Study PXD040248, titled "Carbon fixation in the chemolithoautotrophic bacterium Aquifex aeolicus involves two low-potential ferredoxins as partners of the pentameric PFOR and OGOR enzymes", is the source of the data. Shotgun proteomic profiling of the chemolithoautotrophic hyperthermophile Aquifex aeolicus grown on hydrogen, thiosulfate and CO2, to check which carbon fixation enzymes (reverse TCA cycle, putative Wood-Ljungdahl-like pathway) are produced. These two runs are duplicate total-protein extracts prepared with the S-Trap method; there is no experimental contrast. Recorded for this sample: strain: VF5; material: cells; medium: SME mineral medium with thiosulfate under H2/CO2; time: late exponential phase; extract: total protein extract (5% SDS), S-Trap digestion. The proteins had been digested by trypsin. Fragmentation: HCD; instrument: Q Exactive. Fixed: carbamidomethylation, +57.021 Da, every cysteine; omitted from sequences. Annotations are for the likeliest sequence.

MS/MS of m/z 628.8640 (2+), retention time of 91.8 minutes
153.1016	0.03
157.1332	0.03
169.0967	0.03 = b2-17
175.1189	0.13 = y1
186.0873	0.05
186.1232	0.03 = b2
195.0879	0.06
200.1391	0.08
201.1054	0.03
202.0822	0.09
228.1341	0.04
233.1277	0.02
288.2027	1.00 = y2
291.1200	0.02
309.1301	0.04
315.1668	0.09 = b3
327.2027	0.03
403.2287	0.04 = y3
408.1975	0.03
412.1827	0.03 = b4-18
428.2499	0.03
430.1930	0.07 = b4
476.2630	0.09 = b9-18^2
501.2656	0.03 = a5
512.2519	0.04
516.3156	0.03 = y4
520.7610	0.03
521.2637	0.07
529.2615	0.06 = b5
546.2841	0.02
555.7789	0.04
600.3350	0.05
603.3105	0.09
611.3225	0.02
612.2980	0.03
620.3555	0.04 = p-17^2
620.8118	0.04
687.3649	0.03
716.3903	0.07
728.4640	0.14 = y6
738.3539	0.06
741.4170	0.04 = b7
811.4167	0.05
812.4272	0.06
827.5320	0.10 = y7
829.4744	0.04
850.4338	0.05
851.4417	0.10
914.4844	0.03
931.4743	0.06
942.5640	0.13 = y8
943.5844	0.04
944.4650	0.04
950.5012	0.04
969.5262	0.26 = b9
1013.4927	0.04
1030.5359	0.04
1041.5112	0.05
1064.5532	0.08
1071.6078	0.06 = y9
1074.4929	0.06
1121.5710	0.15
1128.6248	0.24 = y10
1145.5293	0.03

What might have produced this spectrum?
KGEDVVLLDIR
Assignment confidence: confident, 99%
Likely interfering peptide: HGNVIFDGFPR (2+, m/z 629.82): b2 195.0879, b3 309.1301, b4 408.1975, y6 738.3539, y7 851.4417, y9 1064.5532, y10 1121.5710